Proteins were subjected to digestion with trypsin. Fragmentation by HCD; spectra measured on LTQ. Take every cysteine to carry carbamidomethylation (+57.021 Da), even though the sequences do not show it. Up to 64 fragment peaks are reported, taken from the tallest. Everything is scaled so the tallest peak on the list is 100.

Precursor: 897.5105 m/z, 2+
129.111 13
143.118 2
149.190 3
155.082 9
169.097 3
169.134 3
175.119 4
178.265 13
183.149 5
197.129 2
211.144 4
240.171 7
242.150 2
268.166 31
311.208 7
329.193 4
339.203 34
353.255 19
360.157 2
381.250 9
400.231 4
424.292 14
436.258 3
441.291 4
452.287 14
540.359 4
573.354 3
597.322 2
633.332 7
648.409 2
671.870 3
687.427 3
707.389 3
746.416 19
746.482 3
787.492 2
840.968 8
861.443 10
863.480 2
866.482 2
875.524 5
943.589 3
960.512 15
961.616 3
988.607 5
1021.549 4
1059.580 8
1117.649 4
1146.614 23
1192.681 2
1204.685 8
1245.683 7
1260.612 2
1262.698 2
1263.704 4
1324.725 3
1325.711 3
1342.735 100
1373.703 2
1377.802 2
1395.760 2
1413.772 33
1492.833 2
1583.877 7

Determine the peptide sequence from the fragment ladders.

A precursor at m/z 897.5105 with charge 2+ means a neutral mass of 1793.006 Da.

We read the y series from the C-terminus, starting from water plus a proton (19.018):
y1 175.119: +156.101 = R
y? 633.332: +458.213 = a stretch that the mass alone does not identify
y? 746.416: +113.084 = L/I
y? 861.443: +115.027 = D
y? 960.512: +99.069 = V
y? 1059.580: +99.068 = V
y? 1146.614: +87.034 = S
y? 1245.683: +99.069 = V
y? 1342.735: +97.052 = P
y? 1413.772: +71.037 = A
y? 1583.877: +170.105 = maybe A + V, or G + L/I; order not shown
Whole peptide (MH+) minus the last y ion: 210.14 = maybe L/I + P; order not shown

b series, N-terminal residue first, counted from a proton (1.007):
b2 211.144: +210.137 = maybe L/I + P; order not shown
b3 268.166: +57.022 = G
b4 381.250: +113.084 = L/I
b5 452.287: +71.037 = A
b7 648.409: +196.122 = maybe P + V; order not shown

Sequence with mass gaps: [210.137]GLAPVSVVDL[458.213]R. I and L are not distinguished.

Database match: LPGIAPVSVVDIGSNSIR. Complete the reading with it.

Gap 210.137 -> LP (210.137)
Gap 458.213 -> GSNSI (458.213)
Its calculated mass is 1793.005 Da, and the precursor gives 1793.006.

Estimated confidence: firm
Assignments: y13 1342.735 | int PGIA 339.203 | y14 1413.772 | b3 268.166 | y11 1146.614 | a4 353.255 | y7 746.416 | y9 960.512 | a5 424.292 | b5 452.287 | y8 861.443 | b4 381.250 | int PG 155.082 | y10 1059.580 | y17^2 840.968 | y16 1583.877 | y12 1245.683 | y6 633.332 | a3 240.171 | a2 183.149 | b2 211.144 | y1 175.119 | y13-17 1325.711 | int PV-28 169.134 | y13-18 1324.725 | y14^2 707.389 | int AP 169.097 | y13^2 671.870 | int PGIAP 436.258 | int PV 197.129 | int GIA 242.150 | y14-18 1395.760 | int PVSVVD 597.322 | b7 648.409